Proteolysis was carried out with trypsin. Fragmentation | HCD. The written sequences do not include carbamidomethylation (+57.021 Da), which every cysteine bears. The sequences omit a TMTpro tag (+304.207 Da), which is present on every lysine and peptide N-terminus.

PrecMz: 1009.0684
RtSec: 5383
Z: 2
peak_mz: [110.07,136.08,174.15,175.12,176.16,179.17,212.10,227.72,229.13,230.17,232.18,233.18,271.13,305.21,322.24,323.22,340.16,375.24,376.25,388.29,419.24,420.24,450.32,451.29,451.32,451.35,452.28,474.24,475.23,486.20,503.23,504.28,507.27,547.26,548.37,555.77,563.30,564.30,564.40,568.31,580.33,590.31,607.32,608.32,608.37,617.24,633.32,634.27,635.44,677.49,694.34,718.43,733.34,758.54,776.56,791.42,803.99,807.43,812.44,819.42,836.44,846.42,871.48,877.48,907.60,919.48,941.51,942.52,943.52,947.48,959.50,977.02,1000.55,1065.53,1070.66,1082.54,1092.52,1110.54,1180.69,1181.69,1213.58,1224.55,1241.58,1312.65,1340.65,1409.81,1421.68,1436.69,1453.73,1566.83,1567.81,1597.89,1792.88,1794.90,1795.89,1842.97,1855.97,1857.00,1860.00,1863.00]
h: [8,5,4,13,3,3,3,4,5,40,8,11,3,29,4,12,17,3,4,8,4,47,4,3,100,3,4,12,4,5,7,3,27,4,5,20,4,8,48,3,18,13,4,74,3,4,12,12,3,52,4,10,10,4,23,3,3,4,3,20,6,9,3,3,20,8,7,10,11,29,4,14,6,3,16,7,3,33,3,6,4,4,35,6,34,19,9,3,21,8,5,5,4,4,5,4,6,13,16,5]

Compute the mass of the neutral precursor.
2016.122 Da, from (m/z − 1.00728) × 2.

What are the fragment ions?
136.08: imm. Y
212.10: int PN
305.21: whole tag
340.16: int PNQ
420.24: b1
451.32: y1
503.23: int PNQY
507.27: b2
564.40: y2
580.33: a3
590.31: b3-H2O
608.32: b3
634.27: int PNQYM
677.49: y3
733.34: int PNQYMV
776.56: y4
791.42: a5
819.42: b5
907.60: y5
919.48: a6
947.48: b6
1000.55: p-NH3^2
1070.66: y6
1082.54: a7
1092.52: b7-H2O
1110.54: b7
1181.69: y7-NH3
1213.58: a8
1224.55: b8-NH3
1241.58: b8
1312.65: a9
1340.65: b9
1409.81: y9
1436.69: b10-NH3
1453.73: b10
1566.83: b11
1597.89: y11

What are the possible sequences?
DSTPNQYMVLIK (0.99)

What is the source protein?
BRCA1-associated protein (BRAP, Q7Z569, Homo sapiens), residues 196 to 207.

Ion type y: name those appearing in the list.
y1, y2, y3, y4, y5, y6, y9 and y11.

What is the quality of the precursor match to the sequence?
Since the calculated m/z is 1009.0678, the error works out to +0.6 ppm.

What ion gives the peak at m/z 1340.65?
The peak at m/z 1340.65 is b9: the first 9 residues (DSTPNQYMV), charge 1+.